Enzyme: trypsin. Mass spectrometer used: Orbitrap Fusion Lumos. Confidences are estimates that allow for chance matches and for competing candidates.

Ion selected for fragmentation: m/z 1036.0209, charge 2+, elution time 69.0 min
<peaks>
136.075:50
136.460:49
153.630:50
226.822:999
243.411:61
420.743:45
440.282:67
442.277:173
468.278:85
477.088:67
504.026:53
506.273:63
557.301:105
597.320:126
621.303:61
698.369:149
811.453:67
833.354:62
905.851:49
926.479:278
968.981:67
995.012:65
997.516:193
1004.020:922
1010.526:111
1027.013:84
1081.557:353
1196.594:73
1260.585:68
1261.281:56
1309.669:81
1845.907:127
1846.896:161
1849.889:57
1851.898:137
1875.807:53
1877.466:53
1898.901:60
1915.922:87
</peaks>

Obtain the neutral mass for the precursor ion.
It comes to 2070.027 Da, via (m/z − 1.00728) × 2.

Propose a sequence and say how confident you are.
[TMTpro]-YETIDAPQIDDLM[Oxidation]AR - high

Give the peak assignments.
immonium Y 136.075 | a1 440.282 | y4-CH4SO 442.277 | b1 468.278 | y4 506.273 | y5-CH4SO 557.301 | b2 597.320 | y5 621.303 | b3 698.369 | b4 811.453 | b5 926.479 | b6 997.516 | prec-CH4SO 2+ 1004.020 | y9-CH4SO 1010.526 | prec-H2O 2+ 1027.013 | y10-CH4SO 1081.557 | y11-CH4SO 1196.594 | y11 1260.585 | y12-CH4SO 1309.669

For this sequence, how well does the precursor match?
m/z calculated: 1036.0205. Resulting error: +0.4 ppm.

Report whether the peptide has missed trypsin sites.
No missed cleavages.

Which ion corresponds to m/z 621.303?
The peak at m/z 621.303 is assigned to y5, which represents the last 5 residues (DLMAR), charge 1+.